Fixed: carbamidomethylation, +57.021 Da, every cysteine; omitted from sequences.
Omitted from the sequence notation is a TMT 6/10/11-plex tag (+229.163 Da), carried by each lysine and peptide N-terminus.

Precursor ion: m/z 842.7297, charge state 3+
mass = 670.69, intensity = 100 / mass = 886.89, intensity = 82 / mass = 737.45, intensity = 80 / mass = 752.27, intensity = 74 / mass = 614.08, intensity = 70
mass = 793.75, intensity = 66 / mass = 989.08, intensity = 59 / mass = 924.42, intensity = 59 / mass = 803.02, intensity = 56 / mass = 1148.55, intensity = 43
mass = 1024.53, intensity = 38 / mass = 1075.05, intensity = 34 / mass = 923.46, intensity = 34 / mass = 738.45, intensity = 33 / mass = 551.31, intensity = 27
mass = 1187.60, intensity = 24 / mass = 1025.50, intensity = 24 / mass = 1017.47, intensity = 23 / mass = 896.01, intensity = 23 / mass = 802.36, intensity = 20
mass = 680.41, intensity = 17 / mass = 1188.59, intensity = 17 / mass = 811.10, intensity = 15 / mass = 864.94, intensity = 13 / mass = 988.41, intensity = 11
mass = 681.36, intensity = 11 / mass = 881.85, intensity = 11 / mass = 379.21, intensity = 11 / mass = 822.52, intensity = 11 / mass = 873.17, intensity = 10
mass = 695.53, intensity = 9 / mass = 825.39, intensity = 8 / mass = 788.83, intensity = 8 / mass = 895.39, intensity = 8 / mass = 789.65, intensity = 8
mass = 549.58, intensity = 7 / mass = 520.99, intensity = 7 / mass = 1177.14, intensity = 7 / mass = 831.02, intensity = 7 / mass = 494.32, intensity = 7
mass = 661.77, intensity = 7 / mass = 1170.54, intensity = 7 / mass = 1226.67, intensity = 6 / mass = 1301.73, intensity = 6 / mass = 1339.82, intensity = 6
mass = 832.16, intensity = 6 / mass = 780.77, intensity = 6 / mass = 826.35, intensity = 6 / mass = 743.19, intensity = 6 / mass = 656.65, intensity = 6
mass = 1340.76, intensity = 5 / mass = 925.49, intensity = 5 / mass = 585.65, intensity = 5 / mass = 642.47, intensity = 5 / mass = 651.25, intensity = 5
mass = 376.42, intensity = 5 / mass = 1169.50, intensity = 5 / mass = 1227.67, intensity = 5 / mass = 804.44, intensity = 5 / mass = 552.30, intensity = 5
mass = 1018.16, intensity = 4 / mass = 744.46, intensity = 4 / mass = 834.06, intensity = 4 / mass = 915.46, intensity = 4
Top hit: HSAAVTEDGELYTWGEGDFGR
Confidence: 99%
Modifications: only the fixed ones | Theoretical neutral mass: 2525.1662 Da | Mass error: +0.4 ppm | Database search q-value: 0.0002 | Protein's organism: Homo sapiens | Observed mass: 2525.167 Da | Residues the ladder does not order: H1-V5, T6-D8, G9-E10, F19-R21
Assigned peaks: 379.21 (y3 +FGR), 494.32 (y4 +D), 551.31 (y5 +G), 680.41 (y6 +E), 737.45 (y7 +G), 923.46 (y8 +W), 1024.53 (y9 +T), 1187.60 (y10 +Y), 695.53 (b5), 520.99 (b8(2+) +TED), 1226.67 (b10 +GE), 614.08 (b10(2+)), 1339.82 (b11 +L), 670.69 (b11(2+)), 752.27 (b12(2+) +Y), 802.36 (b13(2+) +T), 924.42 (b15(2+) +WG), 988.41 (b16(2+) +E), 1017.47 (b17(2+) +G), 1170.54 (y10-NH3), 793.75 (b13-H2O(2+)), 552.30 (y5 iso1), 738.45 (y7 iso1), 1025.50 (y9 iso1), 1188.59 (y10 iso1), 1227.67 (b10 iso1), 1340.76 (b11 iso1)

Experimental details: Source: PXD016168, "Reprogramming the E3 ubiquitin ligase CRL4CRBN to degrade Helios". The sample was taken from Homo sapiens. Recorded for this sample: run type: fraction series; strain: Jurkat; material: cells; health: T-cell acute lymphoblastic leukemia cell line; time: 4 hours; tmt channels: vehicle (DMSO) x3, ALV1 1 µM, ALV2 1 µM; fraction: 20. Enzyme: trypsin. Measured on Orbitrap Fusion Lumos (CID). Fragment m/z values are accurate only to about 0.5.